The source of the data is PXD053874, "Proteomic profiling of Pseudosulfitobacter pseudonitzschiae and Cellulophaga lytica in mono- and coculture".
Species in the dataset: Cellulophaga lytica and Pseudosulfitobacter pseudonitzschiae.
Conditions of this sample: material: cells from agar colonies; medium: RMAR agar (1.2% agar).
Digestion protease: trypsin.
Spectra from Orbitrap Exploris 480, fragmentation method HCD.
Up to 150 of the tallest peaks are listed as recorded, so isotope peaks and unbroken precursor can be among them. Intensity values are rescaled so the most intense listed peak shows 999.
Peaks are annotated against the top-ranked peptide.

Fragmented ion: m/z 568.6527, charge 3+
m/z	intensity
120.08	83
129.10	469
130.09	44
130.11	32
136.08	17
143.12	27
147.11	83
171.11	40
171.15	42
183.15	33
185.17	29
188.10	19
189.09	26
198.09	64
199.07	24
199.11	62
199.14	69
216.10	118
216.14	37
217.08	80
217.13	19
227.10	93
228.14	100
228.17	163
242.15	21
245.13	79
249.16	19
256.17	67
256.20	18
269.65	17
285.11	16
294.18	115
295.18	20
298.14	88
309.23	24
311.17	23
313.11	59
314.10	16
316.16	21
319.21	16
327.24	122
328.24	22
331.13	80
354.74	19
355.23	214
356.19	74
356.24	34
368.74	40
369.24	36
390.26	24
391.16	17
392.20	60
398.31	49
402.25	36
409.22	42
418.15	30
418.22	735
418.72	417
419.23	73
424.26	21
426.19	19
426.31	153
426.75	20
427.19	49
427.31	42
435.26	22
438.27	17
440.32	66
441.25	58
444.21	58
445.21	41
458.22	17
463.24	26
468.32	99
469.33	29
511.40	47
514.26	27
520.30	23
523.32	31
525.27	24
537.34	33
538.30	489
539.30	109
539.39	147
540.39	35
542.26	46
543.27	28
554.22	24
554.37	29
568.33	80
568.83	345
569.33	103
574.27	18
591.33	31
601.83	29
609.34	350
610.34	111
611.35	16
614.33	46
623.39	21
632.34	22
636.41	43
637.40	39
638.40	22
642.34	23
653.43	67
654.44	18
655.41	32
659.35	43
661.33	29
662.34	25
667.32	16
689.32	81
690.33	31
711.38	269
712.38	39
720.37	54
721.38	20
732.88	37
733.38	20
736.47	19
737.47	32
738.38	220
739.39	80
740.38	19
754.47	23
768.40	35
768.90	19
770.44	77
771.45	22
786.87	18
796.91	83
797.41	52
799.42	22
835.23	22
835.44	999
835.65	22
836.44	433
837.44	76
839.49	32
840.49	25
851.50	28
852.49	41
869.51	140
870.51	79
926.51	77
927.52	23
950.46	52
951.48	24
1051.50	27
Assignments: {"147.11": "y1 +K", "294.18": "y2 +F", "441.25": "y3 +F", "538.30": "y4 +P", "269.65": "y4^2", "609.34": "y5 +A", "738.38": "y6 +E", "835.44": "y7 +P", "418.22": "y7^2", "950.46": "y8 +D", "1051.50": "y9 +T", "228.17": "b2 +VK", "327.24": "b3 +V", "426.31": "b4 +V", "539.39": "b5 +I", "653.43": "b6 +N", "754.47": "b7 +T", "869.51": "b8 +D", "435.26": "b8^2", "632.34": "b12^2", "129.10": "y1-18", "130.09": "y1-17", "720.37": "y6-18", "409.22": "y7-18^2", "574.27": "y10-18^2", "309.23": "b3-18", "636.41": "b6-17", "736.47": "b7-18", "368.74": "b7-18^2", "851.50": "b8-18", "852.49": "b8-17", "426.75": "b8-17^2", "398.31": "a4", "511.40": "a5", "171.15": "VV-28 internal", "188.10": "NT-28 internal", "189.09": "TD-28 internal", "198.09": "NT-18 internal", "199.07": "TD-18 internal", "199.11": "PE-28 internal", "199.14": "VV internal", "216.10": "NT internal", "217.08": "TD internal", "217.13": "PF-28 internal", "227.10": "PE internal", "228.14": "IN internal", "245.13": "PF internal", "298.14": "PEA internal", "313.11": "NTD-18 internal", "316.16": "APF internal", "331.13": "NTD internal", "392.20": "PFF internal", "440.32": "KVVI internal", "444.21": "INTD internal", "445.21": "EAPF internal", "463.24": "APFF internal", "542.26": "PEAPF internal", "120.08": "immonium F", "130.11": "y1-18 13C", "295.18": "y2 13C", "369.24": "b7-18^2 13C", "418.72": "y7^2 13C", "419.23": "y7^2 13C2", "539.30": "y4 13C", "540.39": "b5 13C", "610.34": "y5 13C", "611.35": "y5 13C2", "654.44": "b6 13C", "721.38": "y6-18 13C", "739.39": "y6 13C", "836.44": "y7 13C", "837.44": "y7 13C2", "870.51": "b8 13C"}
Best candidate: VKVVINTDPEAPFFK
How sure: high
Lower-ranked matches: none
Molecular formula: C81H126N18O22; Theoretical neutral mass: 1702.9294 Da; Precursor mass error: +4.0 ppm; Intensity explained: 70%; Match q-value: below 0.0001; Protein match: Electron transfer flavoprotein alpha subunit (Celly_1954, F0RD75); Protein's organism: Cellulophaga lytica; Neutral mass: 1702.936 Da
Probably co-isolated: LGAFDYISKPPDLNR/3 at m/z 569.30, with b2 171.11, b3 242.15, y3 402.25, y5 614.33, y6 711.38, y8 926.51